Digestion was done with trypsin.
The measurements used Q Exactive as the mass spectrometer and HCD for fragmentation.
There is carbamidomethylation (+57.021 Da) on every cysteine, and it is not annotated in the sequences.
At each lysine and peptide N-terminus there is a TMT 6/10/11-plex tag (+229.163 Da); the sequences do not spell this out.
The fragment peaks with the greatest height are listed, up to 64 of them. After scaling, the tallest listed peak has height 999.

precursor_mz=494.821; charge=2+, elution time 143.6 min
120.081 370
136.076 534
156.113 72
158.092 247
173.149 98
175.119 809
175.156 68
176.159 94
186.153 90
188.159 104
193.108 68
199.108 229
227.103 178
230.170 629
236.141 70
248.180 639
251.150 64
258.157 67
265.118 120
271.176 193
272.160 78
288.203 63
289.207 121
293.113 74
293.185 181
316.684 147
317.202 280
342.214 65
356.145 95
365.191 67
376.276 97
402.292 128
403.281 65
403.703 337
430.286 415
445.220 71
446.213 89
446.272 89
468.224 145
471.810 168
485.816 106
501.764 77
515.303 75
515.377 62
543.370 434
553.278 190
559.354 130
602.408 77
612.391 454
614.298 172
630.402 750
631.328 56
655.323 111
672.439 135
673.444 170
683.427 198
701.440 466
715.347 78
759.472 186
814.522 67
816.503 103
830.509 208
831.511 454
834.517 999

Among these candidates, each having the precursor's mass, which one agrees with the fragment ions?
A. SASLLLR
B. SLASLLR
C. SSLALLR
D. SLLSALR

Best fit: D
Matching the b and y ions to the spectrum gives 6 for A, 8 for B, 6 for C and 11 for D.

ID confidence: very strong
Annotation:
ion	m/z
y1-NH3+	158.092
y1+	175.119
whole tag	230.170
y2-NH3+	271.176
internal-LSA	272.160
y2+	288.203
a1+	289.207
b1+	317.202
y3-NH3+	342.214
a2+	402.292
b2+	430.286
y4+	446.272
parent-H2O++	485.816
a3+	515.377
b3+	543.370
y5+	559.354
a4+	602.408
b4-H2O+	612.391
b4+	630.402
y6+	672.439
a5+	673.444
b5-H2O+	683.427
b5+	701.440
b6+	814.522